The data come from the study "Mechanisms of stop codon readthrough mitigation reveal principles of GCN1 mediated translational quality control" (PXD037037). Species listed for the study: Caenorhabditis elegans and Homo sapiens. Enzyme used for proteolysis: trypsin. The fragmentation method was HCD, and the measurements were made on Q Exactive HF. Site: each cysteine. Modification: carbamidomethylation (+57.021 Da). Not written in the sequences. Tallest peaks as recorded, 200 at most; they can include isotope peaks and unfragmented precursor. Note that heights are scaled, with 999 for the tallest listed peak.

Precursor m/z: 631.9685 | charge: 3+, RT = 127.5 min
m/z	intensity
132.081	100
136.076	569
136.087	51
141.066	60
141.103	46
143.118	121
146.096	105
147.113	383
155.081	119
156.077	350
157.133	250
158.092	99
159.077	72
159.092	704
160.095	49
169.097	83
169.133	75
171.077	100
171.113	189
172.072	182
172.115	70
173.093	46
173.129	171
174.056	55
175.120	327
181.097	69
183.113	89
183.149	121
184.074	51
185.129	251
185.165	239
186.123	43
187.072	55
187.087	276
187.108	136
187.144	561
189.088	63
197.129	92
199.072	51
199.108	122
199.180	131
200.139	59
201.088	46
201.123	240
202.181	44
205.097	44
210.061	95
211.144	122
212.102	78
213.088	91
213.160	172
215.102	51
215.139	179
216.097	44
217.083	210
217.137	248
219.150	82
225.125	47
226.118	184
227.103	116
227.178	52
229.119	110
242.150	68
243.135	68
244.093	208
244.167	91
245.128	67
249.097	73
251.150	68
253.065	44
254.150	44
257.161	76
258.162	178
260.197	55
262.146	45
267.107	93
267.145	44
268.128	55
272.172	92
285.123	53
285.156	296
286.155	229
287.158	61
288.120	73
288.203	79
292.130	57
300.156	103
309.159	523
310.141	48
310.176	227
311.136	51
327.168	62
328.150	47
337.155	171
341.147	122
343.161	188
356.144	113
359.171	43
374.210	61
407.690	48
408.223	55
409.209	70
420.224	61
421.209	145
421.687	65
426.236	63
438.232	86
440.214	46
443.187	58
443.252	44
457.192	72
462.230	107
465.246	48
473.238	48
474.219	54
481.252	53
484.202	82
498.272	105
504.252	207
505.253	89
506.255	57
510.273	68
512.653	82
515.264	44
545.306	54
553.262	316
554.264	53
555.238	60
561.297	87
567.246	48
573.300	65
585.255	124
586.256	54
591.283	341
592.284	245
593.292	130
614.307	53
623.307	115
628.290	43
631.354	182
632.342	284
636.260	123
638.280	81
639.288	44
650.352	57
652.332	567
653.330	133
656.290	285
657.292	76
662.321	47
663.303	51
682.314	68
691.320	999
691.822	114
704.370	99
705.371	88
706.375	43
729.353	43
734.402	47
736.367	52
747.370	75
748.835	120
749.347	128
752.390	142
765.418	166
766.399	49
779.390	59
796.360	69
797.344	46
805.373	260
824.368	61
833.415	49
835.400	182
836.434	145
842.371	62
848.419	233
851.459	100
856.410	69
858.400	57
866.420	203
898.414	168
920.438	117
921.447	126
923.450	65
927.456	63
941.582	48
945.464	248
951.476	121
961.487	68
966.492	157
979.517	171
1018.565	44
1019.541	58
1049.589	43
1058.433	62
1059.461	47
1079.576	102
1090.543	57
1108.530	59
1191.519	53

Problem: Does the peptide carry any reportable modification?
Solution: None to report.

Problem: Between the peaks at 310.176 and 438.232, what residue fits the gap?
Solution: Measured gap 128.056 versus residue mass 128.059: a match to glutamine (Q).

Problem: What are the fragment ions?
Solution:
136.08  immonium Y
147.11  y1
159.09  immonium W
160.10  immonium W isotope
171.11  a2
181.10  b2-H2O
199.11  b2
268.13  y4-H2O 2+
288.12  int. TDA
300.16  a3
310.14  b3-H2O
310.18  y2
328.15  b3
343.16  int. VDQ
356.14  int. PEE
359.17  int. AWT
374.21  y6-H2O 2+
420.22  y3-H2O
421.21  y3-NH3
438.23  y3
457.19  b4
484.20  int. PEEQ
553.26  y4
554.26  y4 isotope
555.24  int. PEEQA
567.25  b5-H2O
585.26  b5
586.26  b5 isotope
628.29  a6
638.28  b6-H2O
639.29  b6-H2O isotope
652.33  y5
653.33  y5 isotope
656.29  b6
657.29  b6 isotope
765.42  y6
824.37  b7-H2O
842.37  b7
951.48  y8
1058.43  b9

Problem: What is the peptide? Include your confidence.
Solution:
- TPEEQAWTDAIVDQYK (very strong, 99%)
Probable co-eluting peptide: TIPGATVFYPTDAVSAER, 3+, precursor 632.32. Ions: y1 175.12, b2 215.14, y4 462.23, y5 561.30, y9 945.46, y10 1108.53